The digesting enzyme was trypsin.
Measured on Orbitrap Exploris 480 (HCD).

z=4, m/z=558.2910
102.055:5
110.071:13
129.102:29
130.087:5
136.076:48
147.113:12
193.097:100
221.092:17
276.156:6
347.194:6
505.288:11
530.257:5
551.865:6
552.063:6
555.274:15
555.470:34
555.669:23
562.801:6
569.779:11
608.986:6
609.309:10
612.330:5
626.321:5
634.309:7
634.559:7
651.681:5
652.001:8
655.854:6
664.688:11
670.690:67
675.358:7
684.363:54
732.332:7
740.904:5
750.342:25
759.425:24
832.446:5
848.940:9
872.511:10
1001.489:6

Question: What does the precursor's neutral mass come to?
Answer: A neutral mass of 2229.135 Da follows from (m/z − 1.00728) × 4.

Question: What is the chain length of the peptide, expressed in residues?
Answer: Its length is 22 residues.

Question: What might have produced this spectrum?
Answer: GYGGAKDTIGSVDHITTPLAEK
Reliability: 99%
Lower-ranked matches: none close

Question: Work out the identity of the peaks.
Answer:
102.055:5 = Imm-E
110.071:13 = Imm-H
129.102:29 = y1-H2O
130.087:5 = y1-NH3
136.076:48 = Imm-Y
147.113:12 = y1
193.097:100 = a2
221.092:17 = b2
276.156:6 = y2
347.194:6 = y3
505.288:11 = y9^2+
530.257:5 = ?
551.865:6 = ?
552.063:6 = ?
555.274:15 = ?
555.470:34 = ?
555.669:23 = ?
562.801:6 = y10^2+
569.779:11 = ?
608.986:6 = ?
609.309:10 = ?
612.330:5 = y11^2+
626.321:5 = ?
634.309:7 = ?
634.559:7 = ?
651.681:5 = y19^3+
652.001:8 = ?
655.854:6 = y12^2+
664.688:11 = ?
670.690:67 = y20^3+
675.358:7 = y13-H2O^2+
684.363:54 = y13^2+
732.332:7 = b8-H2O
740.904:5 = y14^2+
750.342:25 = b8
759.425:24 = y7
832.446:5 = ?
848.940:9 = y16^2+
872.511:10 = y8
1001.489:6 = ?

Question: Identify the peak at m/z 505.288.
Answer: m/z 505.288: y9^2+, the last 9 residues (HITTPLAEK), charge 2+.

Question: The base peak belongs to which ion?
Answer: The identity of the m/z 193.097 peak is a2: the first 2 residues (GY), charge 1+, minus CO.

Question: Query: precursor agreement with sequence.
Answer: The theoretical value, m/z 558.2892, yields a relative error of +3.2 ppm.

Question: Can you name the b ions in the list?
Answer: b2 and b8.